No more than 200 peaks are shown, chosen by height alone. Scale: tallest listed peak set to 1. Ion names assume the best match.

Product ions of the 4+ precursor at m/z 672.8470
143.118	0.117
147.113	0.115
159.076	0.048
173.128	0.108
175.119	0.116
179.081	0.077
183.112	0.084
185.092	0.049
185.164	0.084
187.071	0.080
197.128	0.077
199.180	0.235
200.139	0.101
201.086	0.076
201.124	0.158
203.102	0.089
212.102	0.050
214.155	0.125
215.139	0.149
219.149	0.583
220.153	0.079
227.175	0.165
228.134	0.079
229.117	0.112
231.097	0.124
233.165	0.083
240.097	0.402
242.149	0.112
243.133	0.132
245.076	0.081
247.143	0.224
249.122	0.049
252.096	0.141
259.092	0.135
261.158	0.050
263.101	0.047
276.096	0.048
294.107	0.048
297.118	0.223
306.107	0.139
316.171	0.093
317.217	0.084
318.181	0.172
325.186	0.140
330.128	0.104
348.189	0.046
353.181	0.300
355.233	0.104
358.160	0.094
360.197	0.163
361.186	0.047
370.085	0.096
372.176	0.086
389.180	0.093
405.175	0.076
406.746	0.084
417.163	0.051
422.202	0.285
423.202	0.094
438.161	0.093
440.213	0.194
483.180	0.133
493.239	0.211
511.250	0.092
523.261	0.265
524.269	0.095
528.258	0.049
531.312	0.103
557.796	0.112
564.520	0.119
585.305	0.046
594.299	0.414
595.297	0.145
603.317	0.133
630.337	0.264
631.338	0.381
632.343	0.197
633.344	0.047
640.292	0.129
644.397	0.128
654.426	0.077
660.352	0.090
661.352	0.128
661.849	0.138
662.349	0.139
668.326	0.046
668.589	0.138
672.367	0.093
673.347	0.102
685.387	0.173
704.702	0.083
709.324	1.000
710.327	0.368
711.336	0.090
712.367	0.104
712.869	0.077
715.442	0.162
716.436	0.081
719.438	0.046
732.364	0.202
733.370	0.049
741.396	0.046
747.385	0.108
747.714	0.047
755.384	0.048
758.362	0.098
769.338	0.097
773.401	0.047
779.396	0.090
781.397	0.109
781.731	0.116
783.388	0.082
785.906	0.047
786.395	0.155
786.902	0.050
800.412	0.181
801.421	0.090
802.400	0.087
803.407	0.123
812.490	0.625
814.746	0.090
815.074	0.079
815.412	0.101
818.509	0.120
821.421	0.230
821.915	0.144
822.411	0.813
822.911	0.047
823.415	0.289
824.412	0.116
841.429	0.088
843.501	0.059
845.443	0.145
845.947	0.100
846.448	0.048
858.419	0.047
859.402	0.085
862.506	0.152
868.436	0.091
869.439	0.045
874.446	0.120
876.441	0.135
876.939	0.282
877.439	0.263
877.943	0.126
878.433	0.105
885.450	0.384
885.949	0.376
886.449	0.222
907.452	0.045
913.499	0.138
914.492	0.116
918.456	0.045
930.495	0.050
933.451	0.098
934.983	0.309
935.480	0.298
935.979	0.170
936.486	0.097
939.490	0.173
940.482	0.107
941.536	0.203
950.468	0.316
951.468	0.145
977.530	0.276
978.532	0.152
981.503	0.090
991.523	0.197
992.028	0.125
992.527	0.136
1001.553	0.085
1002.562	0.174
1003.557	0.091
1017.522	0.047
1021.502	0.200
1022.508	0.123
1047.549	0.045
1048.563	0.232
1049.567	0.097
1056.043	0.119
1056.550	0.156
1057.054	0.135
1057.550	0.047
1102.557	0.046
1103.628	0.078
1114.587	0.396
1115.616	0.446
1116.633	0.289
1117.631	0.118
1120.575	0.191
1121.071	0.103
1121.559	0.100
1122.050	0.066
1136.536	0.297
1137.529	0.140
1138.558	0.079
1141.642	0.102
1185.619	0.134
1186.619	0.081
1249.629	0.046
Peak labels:
y(1) +K 147.113
y(3) +GG 261.158
y(6) +ADR 603.317
y(7) +E 732.364
y(8) +L 845.443
y(9)^3 +T 316.171
y(10) +A 1017.522
y(11) +P 1114.587
y(11)^2 557.796
y(12) +A 1185.619
y(13)^2 +H 661.849
y(14)^2 +T 712.367
y(15)^2 +F 785.906
y(16)^2 +A 821.421
y(17)^2 +Q 885.450
y(18)^2 +V 934.983
y(19)^2 +L 991.523
y(19)^3 661.352
y(20)^2 +E 1056.043
y(21)^2 +Q[Deamidated] 1120.575
y(21)^3 747.385
y(23)^3 +TT 814.746
b(2) +VF 247.143
b(3) +T 348.189
b(9) 1047.549
y(6)-18 585.305
y(17)-18^2 876.441
y(17)-17^2 876.939
b(7)-18 802.400
a(2) 219.149
parent-17^4 668.589
internal Q[Deamidated]EL 372.176
a(2) 13C 220.153
y(13)^2 13C 662.349
y(14)^2 13C 712.869
y(7) 13C 733.370
y(21)^3 13C 747.714
y(23)^3 13C 815.074
y(23)^3 13C2 815.412
y(16)^2 13C 821.915
y(8) 13C 846.448
y(17)-17^2 13C 877.439
y(17)-17^2 13C2 877.943
y(17)^2 13C 885.949
y(17)^2 13C2 886.449
y(18)^2 13C 935.480
y(18)^2 13C2 935.979
y(18)^2 13C3 936.486
y(19)^2 13C 992.028
y(19)^2 13C2 992.527
y(20)^2 13C 1056.550
y(20)^2 13C2 1057.054
y(20)^2 13C3 1057.550
y(21)^2 13C 1121.071
y(12) 13C 1186.619
Interpretation: VFTTQ[Deamidated]ELVQAFTHAPATLEADRGGK (strong); else VFTTQELVQAFTHAPATLEADRGGK picked at isotope +1 (very weak)
Modifications: deamidation on Q5; Calculated monoisotopic mass: 2687.3555 Da; Precursor error: +1.3 ppm; Intensity explained: 29%; Bonds covered: 20 of 24; Organism: Homo sapiens; Stretches of unproven order: V1-F2, A20-R22

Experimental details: Derived from Homo sapiens. Recorded for this sample: strain: NB4; material: cells; medium: RPMI-1640; method: label-free nanoLC-MS/MS, Q Exactive, Top10 HCD. Digested with trypsin. Fragmentation was done with HCD.